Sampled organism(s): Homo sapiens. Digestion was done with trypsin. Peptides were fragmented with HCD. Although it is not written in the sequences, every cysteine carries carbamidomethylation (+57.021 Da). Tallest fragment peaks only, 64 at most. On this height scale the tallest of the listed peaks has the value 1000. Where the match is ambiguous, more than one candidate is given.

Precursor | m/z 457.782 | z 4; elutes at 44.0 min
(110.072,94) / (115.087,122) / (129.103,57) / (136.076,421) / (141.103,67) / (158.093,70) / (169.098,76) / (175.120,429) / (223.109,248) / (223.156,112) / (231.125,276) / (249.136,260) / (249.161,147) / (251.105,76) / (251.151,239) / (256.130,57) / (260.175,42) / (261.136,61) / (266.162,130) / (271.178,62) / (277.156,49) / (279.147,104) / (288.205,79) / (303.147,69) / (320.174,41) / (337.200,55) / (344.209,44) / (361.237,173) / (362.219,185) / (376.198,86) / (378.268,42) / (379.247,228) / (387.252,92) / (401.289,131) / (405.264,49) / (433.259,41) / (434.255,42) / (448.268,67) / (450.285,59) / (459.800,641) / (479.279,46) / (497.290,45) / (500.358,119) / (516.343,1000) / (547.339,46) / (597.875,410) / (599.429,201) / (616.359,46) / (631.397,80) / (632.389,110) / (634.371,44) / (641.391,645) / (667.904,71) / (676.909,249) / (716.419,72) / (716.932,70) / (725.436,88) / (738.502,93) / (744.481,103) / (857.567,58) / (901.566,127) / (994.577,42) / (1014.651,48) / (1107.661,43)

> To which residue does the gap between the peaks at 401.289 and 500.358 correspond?
The distance between the peaks is 99.069, which fits the residue mass of valine (V), 99.068.

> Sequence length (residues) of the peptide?
The peptide has 15 residues.

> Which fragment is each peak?
175.120  y1 +R
288.205  y2 +L
401.289  y3 +L
500.358  y4 +V
599.429  y5 +V
378.268  y6++ +R
459.800  y7++ +Y
516.343  y8++ +L
597.875  y9++ +Y
641.391  y10++ +S
676.909  y11++ +A
725.436  y12++ +P
266.162  b2 +KH
379.247  b3 +L
547.339  b5 +PA
634.371  b6 +S
158.093  y1-NH3
271.178  y2-NH3
738.502  y6-NH3
901.566  y7-NH3
1014.651  y8-NH3
632.389  y10-H2O++
667.904  y11-H2O++
249.136  b2-NH3
361.237  b3-H2O
362.219  b3-NH3
616.359  b6-H2O
141.103  internal-PA-CO
169.098  internal-PA
223.109  internal-SY-CO
223.156  internal-HL-CO
249.161  internal-YL-CO
251.105  internal-SY
251.151  internal-HL
256.130  internal-PAS
277.156  internal-YL
320.174  internal-YR
433.259  internal-LYR
110.072  H immonium
136.076  Y immonium

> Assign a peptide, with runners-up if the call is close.
KHLPASYLYRVVLLR, probability 0.99

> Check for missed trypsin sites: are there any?
Count: 2. Location: after K1 and R10.

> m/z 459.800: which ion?
That peak, m/z 459.800, is y7++: the last 7 residues (YRVVLLR), charge 2+.

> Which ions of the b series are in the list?
b2, b3, b5 and b6.